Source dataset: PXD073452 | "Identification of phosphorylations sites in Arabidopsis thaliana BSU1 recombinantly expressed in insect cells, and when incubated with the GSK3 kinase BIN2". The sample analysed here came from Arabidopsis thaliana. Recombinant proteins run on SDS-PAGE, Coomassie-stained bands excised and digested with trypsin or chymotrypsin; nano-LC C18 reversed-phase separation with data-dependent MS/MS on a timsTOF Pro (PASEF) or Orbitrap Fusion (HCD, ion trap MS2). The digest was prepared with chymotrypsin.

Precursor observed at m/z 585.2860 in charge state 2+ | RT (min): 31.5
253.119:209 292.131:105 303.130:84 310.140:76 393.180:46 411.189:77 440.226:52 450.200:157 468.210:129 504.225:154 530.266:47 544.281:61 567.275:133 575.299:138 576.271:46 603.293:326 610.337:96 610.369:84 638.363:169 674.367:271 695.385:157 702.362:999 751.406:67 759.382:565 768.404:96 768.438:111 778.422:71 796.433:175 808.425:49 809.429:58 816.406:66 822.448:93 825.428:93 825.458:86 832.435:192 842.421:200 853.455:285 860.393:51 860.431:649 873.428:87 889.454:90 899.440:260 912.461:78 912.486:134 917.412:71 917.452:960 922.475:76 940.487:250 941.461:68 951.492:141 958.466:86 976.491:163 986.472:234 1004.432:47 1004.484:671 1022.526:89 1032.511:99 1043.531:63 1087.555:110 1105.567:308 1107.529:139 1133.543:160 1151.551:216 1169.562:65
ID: M(ox)AERVVGTGSF, probability 99%
Modified residues: oxidation on M1
Error: +2.4 ppm
Bond coverage: 10 of 10
Neutral mass: 1168.557 Da
Residues the ladder does not order: none
Fragment annotation: 253.119 y2, 292.131 y3-H2O, 303.130 int GTGS, 310.140 y3, 393.180 y4-H2O, 411.189 y4, 440.226 b4-CH4SO, 450.200 y5-H2O, 468.210 y5, 504.225 b4, 567.275 y6, 575.299 a5, 603.293 b5, 638.363 b6-CH4SO, 674.367 a6, 695.385 b7-CH4SO, 702.362 b6, 759.382 b7, 796.433 b8-CH4SO, 822.448 y8, 832.435 a8, 842.421 b8-H2O, 853.455 b9-CH4SO, 860.431 b8, 889.454 a9, 899.440 b9-H2O, 917.452 b9, 940.487 b10-CH4SO, 951.492 y9, 976.491 a10, 986.472 b10-H2O, 1004.484 b10, 1022.526 y10, 1169.562 parent